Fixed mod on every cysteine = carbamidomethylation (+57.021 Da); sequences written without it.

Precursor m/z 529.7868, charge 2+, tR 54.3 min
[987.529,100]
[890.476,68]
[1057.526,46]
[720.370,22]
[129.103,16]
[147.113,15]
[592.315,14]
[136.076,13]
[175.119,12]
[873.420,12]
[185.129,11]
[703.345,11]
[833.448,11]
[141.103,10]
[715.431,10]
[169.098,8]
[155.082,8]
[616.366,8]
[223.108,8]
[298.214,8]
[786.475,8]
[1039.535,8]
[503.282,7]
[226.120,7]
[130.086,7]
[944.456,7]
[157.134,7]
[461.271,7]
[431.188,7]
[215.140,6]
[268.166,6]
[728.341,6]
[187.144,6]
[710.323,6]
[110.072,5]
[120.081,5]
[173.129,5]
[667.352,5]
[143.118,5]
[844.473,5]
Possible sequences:
1) APGLQMNSIK - secure
Mods: none; Protein: Condensin complex subunit 1 C-terminal domain-containing protein (g.12729, A0A1B6ESR5); Residues: 380-389
Fragment annotation: 147.113 y1 | 461.271 y4 | 592.315 y5 | 720.370 y6 | 833.448 y7 | 890.476 y8 | 987.529 y9 | 169.098 b2 | 226.120 b3 | 129.103 y1-H2O | 130.086 y1-NH3 | 703.345 y6-NH3 | 141.103 a2 | 155.082 PG internal | 268.166 PGL internal

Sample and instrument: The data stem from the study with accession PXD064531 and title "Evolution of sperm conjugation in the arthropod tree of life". Sample conditions: organism: Cuerna striata; material: spermatostyles (pooled from several males); extract: SDS-PAGE gel slice, in-gel tryptic digest; fraction: gel slice 2. The proteins were cleaved with trypsin. Data were collected on Orbitrap Fusion Lumos.